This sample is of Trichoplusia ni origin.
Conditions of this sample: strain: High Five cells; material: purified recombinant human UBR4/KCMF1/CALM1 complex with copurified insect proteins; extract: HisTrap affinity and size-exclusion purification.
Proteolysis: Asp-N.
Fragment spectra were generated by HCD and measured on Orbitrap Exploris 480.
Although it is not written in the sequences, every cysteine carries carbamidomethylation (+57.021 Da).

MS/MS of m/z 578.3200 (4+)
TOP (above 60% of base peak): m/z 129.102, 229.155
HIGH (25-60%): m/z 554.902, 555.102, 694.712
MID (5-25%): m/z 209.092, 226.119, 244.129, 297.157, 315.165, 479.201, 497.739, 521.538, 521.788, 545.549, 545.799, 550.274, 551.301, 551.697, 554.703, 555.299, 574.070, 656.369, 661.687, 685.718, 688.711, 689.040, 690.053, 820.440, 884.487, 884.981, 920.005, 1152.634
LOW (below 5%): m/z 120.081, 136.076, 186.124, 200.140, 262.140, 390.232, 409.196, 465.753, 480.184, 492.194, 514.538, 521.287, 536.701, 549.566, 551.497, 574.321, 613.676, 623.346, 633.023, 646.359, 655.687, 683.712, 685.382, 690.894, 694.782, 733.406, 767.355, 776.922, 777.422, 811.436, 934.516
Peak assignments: [(229.155, "y2 +PL"), (390.232, "y6 2+"), (690.894, "y13 2+"), (934.516, "y19 2+"), (623.346, "y19 3+"), (549.566, "y22 4+ +KAK"), (244.129, "b2 +DK"), (315.165, "b3 +A"), (465.753, "b10 2+"), (661.687, "b20 3+"), (694.712, "b21 3+ +V"), (226.119, "b2-H2O"), (297.157, "b3-H2O"), (574.070, "parent-NH3 4+"), (574.321, "parent-NH3 4+ iso1")]
Sequence: DKAKSSGAGKGGSKSGKHKWVPL
Conf.: good
PTMs: none; Chemical formula: C101H168N32O30; Calculated monoisotopic mass: 2309.2604 Da; Mass error: -4.1 ppm; Taxon: Trichoplusia ni; Neutral mass: 2309.251 Da